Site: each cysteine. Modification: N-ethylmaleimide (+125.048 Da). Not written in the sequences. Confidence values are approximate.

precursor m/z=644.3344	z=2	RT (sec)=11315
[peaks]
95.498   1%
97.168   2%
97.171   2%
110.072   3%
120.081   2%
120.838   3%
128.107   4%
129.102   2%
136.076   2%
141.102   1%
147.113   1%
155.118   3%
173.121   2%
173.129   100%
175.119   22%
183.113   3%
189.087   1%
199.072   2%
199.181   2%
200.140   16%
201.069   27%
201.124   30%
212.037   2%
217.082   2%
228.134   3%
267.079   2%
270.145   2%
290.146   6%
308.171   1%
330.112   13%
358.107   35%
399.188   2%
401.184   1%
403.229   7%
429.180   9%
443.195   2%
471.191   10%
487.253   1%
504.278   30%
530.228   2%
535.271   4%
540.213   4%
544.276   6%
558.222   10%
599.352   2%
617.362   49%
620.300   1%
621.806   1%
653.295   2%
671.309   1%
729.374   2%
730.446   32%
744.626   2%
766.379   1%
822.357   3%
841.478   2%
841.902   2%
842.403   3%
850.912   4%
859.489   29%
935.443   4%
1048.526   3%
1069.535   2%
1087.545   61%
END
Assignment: SICEILTLDR
Match confidence: confident, 99%
Modified residues: only the fixed ones
Elemental formula: C55H94N14O19S
Calculated monoisotopic mass: 1286.6540 Da
Precursor error: +0.2 ppm
Matched intensity: 80%
Bonds covered: 8 of 9
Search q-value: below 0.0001
Observed mass: 1286.654 Da
Order taken from the database: S1-I2
Peaks accounted for:
mz,ion
175.119,y1
290.146,y2
403.229,y3
504.278,y4
617.362,y5
730.446,y6
859.489,y7
1087.545,y8
544.276,y8++
201.124,b2
429.180,b3
558.222,b4
671.309,b5
487.253,y4-NH3
599.352,y5-H2O
841.478,y7-H2O
1069.535,y8-H2O
535.271,y8-H2O++
183.113,b2-H2O
540.213,b4-H2O
653.295,b5-H2O
766.379,b6-H2O
173.129,a2
401.184,a3
530.228,a4
330.112,CE-CO internal
358.107,CE internal
471.191,ICE internal

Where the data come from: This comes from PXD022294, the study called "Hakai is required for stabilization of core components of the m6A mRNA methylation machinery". This one is from Drosophila melanogaster. Sample conditions: strain: S2R+; material: cells; genotype: control knockdown (lacZ dsRNA). Enzyme: trypsin. Tandem mass spectra were obtained on Q Exactive Plus by means of HCD fragmentation.